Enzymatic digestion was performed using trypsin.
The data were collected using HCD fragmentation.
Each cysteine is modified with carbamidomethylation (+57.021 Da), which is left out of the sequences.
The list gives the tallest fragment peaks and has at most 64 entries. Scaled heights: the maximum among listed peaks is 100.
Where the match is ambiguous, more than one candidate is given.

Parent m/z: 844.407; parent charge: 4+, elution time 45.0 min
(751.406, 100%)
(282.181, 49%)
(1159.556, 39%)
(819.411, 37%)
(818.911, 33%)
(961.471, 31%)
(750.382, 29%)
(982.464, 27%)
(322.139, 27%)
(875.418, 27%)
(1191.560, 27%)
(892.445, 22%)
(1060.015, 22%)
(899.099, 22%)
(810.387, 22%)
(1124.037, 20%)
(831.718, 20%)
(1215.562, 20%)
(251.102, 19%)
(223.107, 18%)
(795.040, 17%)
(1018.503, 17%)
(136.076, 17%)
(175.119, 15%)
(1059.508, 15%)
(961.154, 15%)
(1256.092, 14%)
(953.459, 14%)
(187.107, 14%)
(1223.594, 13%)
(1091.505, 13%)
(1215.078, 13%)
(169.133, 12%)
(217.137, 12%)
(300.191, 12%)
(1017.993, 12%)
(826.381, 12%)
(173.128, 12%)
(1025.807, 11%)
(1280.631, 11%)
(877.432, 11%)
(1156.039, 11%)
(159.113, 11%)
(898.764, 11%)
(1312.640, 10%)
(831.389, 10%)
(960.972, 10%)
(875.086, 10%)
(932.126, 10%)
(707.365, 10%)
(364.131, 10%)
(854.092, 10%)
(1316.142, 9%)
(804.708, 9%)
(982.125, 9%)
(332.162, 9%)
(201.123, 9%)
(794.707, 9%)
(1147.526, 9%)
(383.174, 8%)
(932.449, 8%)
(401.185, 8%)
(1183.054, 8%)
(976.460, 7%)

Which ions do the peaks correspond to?
751.406 y(6)
282.181 b(3)-H2O
1159.556 y(19)-CH4SO²⁺
819.411 y(13)²⁺ iso1
818.911 y(13)²⁺
750.382 y(12)²⁺
982.464 y(24)³⁺ iso1
322.139 int(SYA)
875.418 y(21)³⁺ iso1
1191.560 y(19)²⁺
892.445 y(14)²⁺
1060.015 y(17)-CH4SO²⁺ iso1
899.099 y(22)³⁺ iso1
810.387 y(13)-NH3²⁺
1124.037 y(18)-CH4SO²⁺
251.102 int(SY)
223.107 int(SY-CO)
795.040 y(19)³⁺ iso1
1018.503 y(16)²⁺ iso1
136.076 Imm-Y
175.119 y(1)
1059.508 y(17)-CH4SO²⁺
187.107 b(2)
1091.505 y(17)²⁺
300.191 b(3)
1017.993 y(16)²⁺
173.128 int(SI-CO)
1025.807 y(25)³⁺
1156.039 y(18)²⁺
159.113 a(2)
898.764 y(22)³⁺
960.972 y(15)²⁺
875.086 y(21)³⁺
982.125 y(24)³⁺
332.162 int(SIM)
201.123 int(SI)
794.707 y(19)³⁺
1147.526 y(18)-NH3²⁺
1183.054 y(19)-NH3²⁺

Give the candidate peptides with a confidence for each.
VSIMSYALQAEM(+15.99)NHFHSNRIYDYNSVIR
Certainty: very high

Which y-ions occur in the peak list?
y1, y6, y12, y13, y14, y15, y16, y17, y18, y19, y21, y22, y24 and y25.

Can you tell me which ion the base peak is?
The ion observed at m/z 751.406 is y(6). It represents the last 6 residues (YNSVIR), charge 1+.